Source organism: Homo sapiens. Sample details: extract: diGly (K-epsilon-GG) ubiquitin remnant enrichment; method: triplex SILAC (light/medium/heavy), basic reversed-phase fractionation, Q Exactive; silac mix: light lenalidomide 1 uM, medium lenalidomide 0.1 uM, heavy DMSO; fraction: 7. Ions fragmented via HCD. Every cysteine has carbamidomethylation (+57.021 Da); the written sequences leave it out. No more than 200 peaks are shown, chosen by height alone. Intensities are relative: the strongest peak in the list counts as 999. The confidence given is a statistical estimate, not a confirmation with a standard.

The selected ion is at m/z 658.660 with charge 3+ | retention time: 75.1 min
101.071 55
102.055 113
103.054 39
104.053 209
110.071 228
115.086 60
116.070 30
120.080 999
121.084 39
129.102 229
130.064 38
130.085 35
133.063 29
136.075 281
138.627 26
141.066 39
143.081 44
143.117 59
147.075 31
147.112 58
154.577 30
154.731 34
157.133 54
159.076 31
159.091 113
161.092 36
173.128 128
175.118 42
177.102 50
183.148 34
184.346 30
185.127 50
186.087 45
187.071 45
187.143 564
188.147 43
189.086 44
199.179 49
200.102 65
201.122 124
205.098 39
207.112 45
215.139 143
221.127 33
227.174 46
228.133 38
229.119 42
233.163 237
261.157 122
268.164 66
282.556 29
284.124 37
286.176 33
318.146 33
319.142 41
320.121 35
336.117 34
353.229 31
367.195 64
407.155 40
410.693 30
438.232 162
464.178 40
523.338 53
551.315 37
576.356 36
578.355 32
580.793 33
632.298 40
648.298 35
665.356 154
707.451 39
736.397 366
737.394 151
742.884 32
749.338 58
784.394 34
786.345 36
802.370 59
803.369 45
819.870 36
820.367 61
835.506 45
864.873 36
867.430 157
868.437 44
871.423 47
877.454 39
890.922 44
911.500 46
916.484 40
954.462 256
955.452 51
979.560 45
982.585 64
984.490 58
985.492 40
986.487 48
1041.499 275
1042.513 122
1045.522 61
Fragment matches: y1 (147.112) | y3 (367.195) | y4 (438.232) | y5 (551.315) | y6 (665.356) | y7 (736.397) | y8 (867.430) | y9 (954.462) | y10 (1041.499) | b2 (215.139) | b3 (286.176) | b7 (749.338) | b8 (820.367) | y1-H2O (129.102) | y1-NH3 (130.085) | y2-NH3²⁺ (147.075) | y17-H2O²⁺ (871.423) | b3-H2O (268.164) | b8-H2O (802.370) | a2 (187.143) | internal-GYD (336.117) | internal-GYDA (407.155) | internal-QGYD (464.178) | immonium Q (101.071) | immonium M (104.053) | immonium Y (136.075) | a2 M+1 (188.147) | y7 M+1 (737.394) | b8-H2O M+1 (803.369) | y8 M+1 (868.437)
Best hit: TIAQGYDALSSMANIAGYK
Posterior probability: 0.99
Modified residues: none
Molecular formula: C86H136N22O29S
Calculated mass: 1972.9564 Da
Protein match: NAD(P) transhydrogenase, mitochondrial (NNT, Q13423)
Location: 184-202
Organism: Homo sapiens
Stretches of unproven order: T1-I2, Q4-D7, G17-Y18